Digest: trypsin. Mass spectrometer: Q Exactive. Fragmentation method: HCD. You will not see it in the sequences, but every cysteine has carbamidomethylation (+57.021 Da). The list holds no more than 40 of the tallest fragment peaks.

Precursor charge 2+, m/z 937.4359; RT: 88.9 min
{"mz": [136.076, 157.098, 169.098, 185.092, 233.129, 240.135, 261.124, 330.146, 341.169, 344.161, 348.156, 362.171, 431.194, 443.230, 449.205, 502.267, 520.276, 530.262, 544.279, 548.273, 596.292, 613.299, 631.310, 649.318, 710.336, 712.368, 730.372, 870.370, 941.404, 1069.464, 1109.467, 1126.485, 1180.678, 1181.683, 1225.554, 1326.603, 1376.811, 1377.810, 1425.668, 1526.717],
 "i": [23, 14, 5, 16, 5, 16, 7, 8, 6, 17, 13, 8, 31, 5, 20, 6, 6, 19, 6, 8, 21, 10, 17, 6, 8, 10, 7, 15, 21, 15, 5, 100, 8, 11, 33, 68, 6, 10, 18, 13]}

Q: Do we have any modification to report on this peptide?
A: Yes. Modification entry: a heavy SILAC label on R17.

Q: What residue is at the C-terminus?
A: R (arginine).

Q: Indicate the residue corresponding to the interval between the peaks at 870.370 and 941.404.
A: Subtraction gives 71.034, which matches the residue mass of alanine (A) (71.037).

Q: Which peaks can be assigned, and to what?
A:
ion	m/z
y2	341.169
y5	596.292
y6	710.336
y7	870.370
y8	941.404
y9	1069.464
y10	1126.485
y11	1225.554
y12	1326.603
y13	1425.668
y14	1526.717
b2	185.092
b3	348.156
b4	449.205
b5	548.273
b6	649.318
y10-NH3	1109.467
b3-H2O	330.146
b4-H2O	431.194
b5-H2O	530.262
b6-H2O	631.310
b7-H2O	730.372
a2	157.098
a5	520.276
internal PY-CO	233.129
internal PY	261.124
internal PYT-H2O	344.161
internal PYT	362.171
Y immonium	136.076

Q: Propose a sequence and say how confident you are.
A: SPYTVTVGQACNPSACR[+6.0201]
ID confidence: very high

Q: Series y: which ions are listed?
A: y2, y5, y6, y7, y8, y9, y10, y11, y12, y13 and y14.